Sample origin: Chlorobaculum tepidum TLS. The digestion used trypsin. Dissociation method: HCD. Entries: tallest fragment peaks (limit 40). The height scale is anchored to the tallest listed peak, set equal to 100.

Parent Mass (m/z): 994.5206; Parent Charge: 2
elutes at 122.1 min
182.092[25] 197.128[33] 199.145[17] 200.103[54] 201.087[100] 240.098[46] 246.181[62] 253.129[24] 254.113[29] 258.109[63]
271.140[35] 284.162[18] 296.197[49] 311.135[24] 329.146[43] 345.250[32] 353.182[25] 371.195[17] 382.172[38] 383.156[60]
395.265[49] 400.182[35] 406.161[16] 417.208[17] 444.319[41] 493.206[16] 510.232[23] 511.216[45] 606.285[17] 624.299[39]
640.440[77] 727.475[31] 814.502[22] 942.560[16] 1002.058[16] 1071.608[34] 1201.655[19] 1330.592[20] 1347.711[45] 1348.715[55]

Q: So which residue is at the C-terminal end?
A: Lysine [K].

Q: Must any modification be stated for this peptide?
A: No modifications to list.

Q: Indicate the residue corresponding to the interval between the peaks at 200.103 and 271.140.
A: The spacing of 71.037 matches alanine (A), whose residue mass is 71.037.

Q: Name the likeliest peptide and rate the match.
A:
1) QAAEQLFEEQSSPVVVVK [confident]

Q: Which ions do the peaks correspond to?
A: b(2)-H2O+ 182.092, int PV 197.128, int VV 199.145, b(2)+ 200.103, int AE 201.087, int EQ-H2O 240.098, y(2)+ 246.181, b(3)-H2O+ 253.129, b(3)-NH3+ 254.113, int EQ 258.109, b(3)+ 271.140, int SPV 284.162, int PVV 296.197, int AEQ-H2O 311.135, int AEQ 329.146, y(3)+ 345.250, int EQL-H2O 353.182, int EQL 371.195, b(4)-H2O+ 382.172, b(4)-NH3+ 383.156, int PVVV 395.265, b(4)+ 400.182, int FEE 406.161, y(4)+ 444.319, b(5)-H2O+ 510.232, b(5)-NH3+ 511.216, b(6)-NH3+ 624.299, y(6)+ 640.440, y(7)+ 727.475, y(8)+ 814.502, y(9)+ 942.560, y(10)+ 1071.608, b(12)-H2O+ 1330.592, y(12)+ 1347.711, y(12)+ 13C 1348.715

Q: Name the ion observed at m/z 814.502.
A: m/z: 814.502 | Ion: y(8)+ | Description: the last 8 residues (SSPVVVVK), charge 1+